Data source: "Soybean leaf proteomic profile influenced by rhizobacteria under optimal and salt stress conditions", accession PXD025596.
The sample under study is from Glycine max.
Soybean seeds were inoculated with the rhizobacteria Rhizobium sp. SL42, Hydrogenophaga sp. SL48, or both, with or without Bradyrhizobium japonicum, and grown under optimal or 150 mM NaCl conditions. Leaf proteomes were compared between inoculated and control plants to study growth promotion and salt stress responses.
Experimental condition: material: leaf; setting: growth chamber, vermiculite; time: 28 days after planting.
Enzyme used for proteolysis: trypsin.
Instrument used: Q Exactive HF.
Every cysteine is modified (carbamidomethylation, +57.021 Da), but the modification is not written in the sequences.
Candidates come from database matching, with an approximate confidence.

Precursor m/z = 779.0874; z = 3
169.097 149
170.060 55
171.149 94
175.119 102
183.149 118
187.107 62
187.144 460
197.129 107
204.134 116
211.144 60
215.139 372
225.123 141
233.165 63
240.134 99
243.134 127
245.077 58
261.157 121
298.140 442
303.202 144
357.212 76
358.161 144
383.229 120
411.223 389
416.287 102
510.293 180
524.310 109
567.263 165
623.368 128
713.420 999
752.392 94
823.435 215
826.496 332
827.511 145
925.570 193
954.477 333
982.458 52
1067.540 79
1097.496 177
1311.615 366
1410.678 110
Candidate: TLTAVHEAMLEDVVLPAEIVGK
How sure: 99%
Also possible: nothing close
Mods: none | Elemental formula: C104H175N25O33S | Monoisotopic mass: 2334.2505 Da | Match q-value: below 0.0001 | Residues the ladder does not order: T1-L2, T3-E7, E11-D12, P16-E18, G21-K22
Ion assignments:
PA internal	169.097
LP-CO internal	183.149
y2-NH3	187.107
a2	187.144
b2-H2O	197.129
y2	204.134
LP internal	211.144
b2	215.139
LE-H2O internal	225.123
LE internal	243.134
ED internal	245.077
PAE internal	298.140
y3	303.202
y7^2	357.212
LED internal	358.161
LPAE internal	411.223
y4	416.287
PAEIV internal	510.293
y7	713.420
b7	752.392
b8	823.435
y8	826.496
y9	925.570
b9	954.477
b10	1067.540
b12	1311.615
b13	1410.678